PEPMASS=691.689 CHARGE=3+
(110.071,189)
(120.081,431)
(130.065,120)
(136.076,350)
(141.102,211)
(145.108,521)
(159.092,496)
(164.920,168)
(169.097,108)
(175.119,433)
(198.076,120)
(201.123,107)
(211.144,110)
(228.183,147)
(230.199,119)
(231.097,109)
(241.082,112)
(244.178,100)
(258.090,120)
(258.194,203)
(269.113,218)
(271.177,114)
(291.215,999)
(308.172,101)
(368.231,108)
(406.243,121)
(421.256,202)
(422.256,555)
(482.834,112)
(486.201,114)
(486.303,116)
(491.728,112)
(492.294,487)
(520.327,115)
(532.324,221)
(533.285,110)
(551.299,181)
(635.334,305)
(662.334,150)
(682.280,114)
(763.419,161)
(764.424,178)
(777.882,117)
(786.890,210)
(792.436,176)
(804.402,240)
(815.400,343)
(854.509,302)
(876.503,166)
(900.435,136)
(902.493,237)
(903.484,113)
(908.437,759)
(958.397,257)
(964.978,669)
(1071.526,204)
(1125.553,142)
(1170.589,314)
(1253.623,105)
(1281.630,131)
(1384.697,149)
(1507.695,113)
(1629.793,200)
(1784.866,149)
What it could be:
  (+144.10)-LWGTSDVVQEIQEMK(+144.10) with a sodium ion in place of a proton (+21.982 Da); the site is not settled	90%
Species: Mus musculus; Precursor neutral mass: 2072.045 Da
Identified fragments: 291.215 [y1]; 908.437 [y14++]; 422.256 [y2]; 145.108 [cleaved tag]; 159.092 [immonium W]; 815.400 [y13++]; 1170.589 [y8]; 635.334 [y9++]; 804.402 [b6]; 786.890 [y12++]; 1071.526 [y7]; 258.194 [b1]; 1629.793 [y13]; 551.299 [y3]; 792.436 [y5]; 662.334 [y4-NH3]; 1384.697 [y10]; 1281.630 [b10]; 230.199 [a1]; 777.882 [y12-H2O++]; 533.285 [y3-H2O]; 1253.623 [a10]

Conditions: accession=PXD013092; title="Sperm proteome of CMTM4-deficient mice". The biological material was derived from Mus musculus. Recorded for this sample: material: sperm; itraq mix: Cmtm4 knockout and wild type. The proteins had been digested by trypsin. Instrument for these spectra: Q Exactive.